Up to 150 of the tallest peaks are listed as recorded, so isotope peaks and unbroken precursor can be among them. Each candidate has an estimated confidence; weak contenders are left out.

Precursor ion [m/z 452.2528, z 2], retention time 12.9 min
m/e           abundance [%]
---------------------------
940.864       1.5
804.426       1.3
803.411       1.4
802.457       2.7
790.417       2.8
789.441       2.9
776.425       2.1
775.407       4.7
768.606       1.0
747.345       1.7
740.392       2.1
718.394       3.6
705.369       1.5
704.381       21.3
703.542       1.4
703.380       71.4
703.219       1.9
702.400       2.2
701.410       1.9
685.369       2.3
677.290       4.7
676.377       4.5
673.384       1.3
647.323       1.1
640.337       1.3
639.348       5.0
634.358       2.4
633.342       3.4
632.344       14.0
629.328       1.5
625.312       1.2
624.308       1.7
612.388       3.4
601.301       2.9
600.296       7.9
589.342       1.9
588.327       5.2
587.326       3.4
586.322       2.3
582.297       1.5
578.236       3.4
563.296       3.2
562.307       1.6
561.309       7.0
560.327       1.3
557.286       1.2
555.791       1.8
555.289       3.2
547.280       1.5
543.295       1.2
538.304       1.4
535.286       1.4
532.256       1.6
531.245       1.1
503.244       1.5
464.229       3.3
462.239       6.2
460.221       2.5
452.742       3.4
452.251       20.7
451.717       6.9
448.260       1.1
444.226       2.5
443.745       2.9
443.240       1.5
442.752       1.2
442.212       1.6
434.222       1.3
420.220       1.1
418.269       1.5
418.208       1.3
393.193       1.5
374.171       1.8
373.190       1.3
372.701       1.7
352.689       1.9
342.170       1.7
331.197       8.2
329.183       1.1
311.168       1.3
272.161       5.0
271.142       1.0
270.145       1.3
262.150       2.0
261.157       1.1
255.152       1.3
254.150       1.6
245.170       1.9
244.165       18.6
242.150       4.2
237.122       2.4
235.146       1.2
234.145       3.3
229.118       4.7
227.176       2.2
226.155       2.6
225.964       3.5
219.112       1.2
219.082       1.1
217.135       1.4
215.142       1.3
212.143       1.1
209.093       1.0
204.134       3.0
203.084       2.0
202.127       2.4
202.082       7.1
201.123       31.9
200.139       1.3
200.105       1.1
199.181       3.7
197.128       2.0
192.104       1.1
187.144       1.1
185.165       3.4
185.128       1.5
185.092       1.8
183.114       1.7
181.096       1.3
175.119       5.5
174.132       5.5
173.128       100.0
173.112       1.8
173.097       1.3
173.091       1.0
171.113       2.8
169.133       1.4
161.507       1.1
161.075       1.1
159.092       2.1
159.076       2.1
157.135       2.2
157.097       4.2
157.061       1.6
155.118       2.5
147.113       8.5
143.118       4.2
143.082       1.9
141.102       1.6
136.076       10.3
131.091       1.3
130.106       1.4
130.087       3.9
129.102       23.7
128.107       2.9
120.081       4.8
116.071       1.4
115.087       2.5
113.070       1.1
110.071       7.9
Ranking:
  TVAAVMSPK (confident)
Modifications: none | Chemical formula: C39H70N10O12S | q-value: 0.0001 | Measured neutral mass: 902.491 Da
Labelled peaks: y1 (147.11) | y2 (244.17) | y3 (331.20) | y4 (462.24) | y5 (561.31) | y6 (632.34) | y7 (703.38) | y8 (802.46) | b2 (201.12) | b3 (272.16) | y1-H2O (129.10) | y1-NH3 (130.09) | y2-H2O (226.16) | y4-H2O (444.23) | y5-H2O (543.30) | y7-H2O (685.37) | b2-H2O (183.11) | b3-H2O (254.15) | a2 (173.13) | p(2+) (452.25) | int AA-CO (115.09) | int AA (143.08) | int VA-CO (143.12) | int SP-CO (157.10) | int VA (171.11) | int SP (185.09) | int MS (219.08) | int VAA (242.15) | int AAVM (373.19) | y1-H2O isotope (130.11) | a2 isotope (174.13) | b2 isotope (202.13) | y2 isotope (245.17) | y6 isotope (633.34) | y7 isotope (704.38)

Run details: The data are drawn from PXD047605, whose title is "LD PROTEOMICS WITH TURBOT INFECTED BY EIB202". The sample under study is from Scophthalmus maximus. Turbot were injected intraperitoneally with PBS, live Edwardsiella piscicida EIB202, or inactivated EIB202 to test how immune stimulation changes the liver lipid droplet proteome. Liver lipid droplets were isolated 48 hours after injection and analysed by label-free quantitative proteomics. Recorded for this sample: material: liver lipid droplets; time: 48 hours post-injection; treatment: PBS injection (control). The peptides result from digestion with trypsin. Instrument and fragmentation method: Q Exactive HF, HCD.